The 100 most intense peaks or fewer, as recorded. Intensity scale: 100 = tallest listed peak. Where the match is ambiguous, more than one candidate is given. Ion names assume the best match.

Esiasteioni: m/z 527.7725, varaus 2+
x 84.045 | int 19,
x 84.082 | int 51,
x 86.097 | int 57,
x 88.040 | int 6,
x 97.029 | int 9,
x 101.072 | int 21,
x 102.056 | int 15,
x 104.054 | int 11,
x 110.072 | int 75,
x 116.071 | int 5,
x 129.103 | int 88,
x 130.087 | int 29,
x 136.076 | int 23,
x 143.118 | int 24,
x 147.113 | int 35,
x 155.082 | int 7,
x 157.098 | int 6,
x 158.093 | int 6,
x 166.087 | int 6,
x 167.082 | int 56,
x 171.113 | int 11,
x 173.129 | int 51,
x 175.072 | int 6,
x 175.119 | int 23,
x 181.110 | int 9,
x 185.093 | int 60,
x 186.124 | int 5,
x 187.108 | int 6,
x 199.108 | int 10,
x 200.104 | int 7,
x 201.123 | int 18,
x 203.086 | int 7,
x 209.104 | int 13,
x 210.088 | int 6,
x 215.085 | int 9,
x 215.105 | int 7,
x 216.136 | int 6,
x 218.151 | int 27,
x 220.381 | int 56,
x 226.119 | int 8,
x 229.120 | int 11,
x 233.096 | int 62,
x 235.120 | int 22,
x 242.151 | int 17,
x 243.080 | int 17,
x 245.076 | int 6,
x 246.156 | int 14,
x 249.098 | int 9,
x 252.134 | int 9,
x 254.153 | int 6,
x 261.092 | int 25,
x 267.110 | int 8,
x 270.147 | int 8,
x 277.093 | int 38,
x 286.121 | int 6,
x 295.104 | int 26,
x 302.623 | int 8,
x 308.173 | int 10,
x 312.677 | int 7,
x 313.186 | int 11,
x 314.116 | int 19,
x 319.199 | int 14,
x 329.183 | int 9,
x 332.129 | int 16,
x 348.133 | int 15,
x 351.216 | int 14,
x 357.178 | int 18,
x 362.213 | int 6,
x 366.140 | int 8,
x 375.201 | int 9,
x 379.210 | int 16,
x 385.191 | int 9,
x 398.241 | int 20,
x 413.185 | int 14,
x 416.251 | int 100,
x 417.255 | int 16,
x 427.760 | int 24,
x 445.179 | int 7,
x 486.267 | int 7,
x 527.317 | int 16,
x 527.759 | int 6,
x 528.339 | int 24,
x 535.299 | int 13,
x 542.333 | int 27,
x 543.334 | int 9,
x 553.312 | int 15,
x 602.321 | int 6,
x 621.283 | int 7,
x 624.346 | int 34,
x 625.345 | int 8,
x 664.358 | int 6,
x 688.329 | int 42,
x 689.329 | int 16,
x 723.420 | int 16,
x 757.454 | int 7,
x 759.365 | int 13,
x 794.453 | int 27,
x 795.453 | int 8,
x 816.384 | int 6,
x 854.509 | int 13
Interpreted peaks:
  147.113 y1
  218.151 y2
  319.199 y3
  416.251 y4
  553.312 y5
  624.346 y6
  312.677 y6++
  723.420 y7
  362.213 y7++
  794.453 y8
  261.092 b2
  332.129 b3
  129.103 y1-H2O
  130.087 y1-NH3
  201.123 y2-NH3
  398.241 y4-H2O
  535.299 y5-H2O
  243.080 b2-H2O
  314.116 b3-H2O
  413.185 b4-H2O
  621.283 b6-H2O
  102.056 a1
  233.096 a2
  242.151 internal AVA
  252.134 internal PTA-H2O
  270.147 internal PTA
  308.173 internal VAH
  379.210 internal AVAH
  84.045 E-H2O immonium
  84.082 K-NH3 immonium
  104.054 M immonium
  110.072 H immonium
  417.255 y4 isotope
  625.345 y6 isotope
  795.453 y8 isotope
Suggested sequence: EMAVAHPTAK
Probability: 0.99
Lower-ranked matches: none
Modifications: none
Calculated monoisotopic mass: 1053.5277 Da
Intensity explained: 47%
Bond coverage: 8 of 9
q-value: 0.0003
Protein match: T-complex protein 1 subunit delta (PF3D7_1357800, C0H5I7)
Order not fixed by the main ion series: E1-M2

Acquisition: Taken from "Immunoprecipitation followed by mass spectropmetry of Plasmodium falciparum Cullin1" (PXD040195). The sample material stems from Plasmodium falciparum 3D7. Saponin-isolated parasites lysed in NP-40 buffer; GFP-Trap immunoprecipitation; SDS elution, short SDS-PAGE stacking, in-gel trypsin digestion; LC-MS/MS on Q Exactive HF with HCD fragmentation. The sample: material: parasite lysate (asexual erythrocytic stages); genotype: GFP-expressing control; treatment: GFP-Trap immunoprecipitation; time: asynchronous culture; medium: RPMI 1640-albumax with human erythrocytes; extract: GFP-Trap eluate, in-gel tryptic digest. Protease for the digest: trypsin. The peptide ions were fragmented by HCD; the mass spectrometer was Q Exactive HF.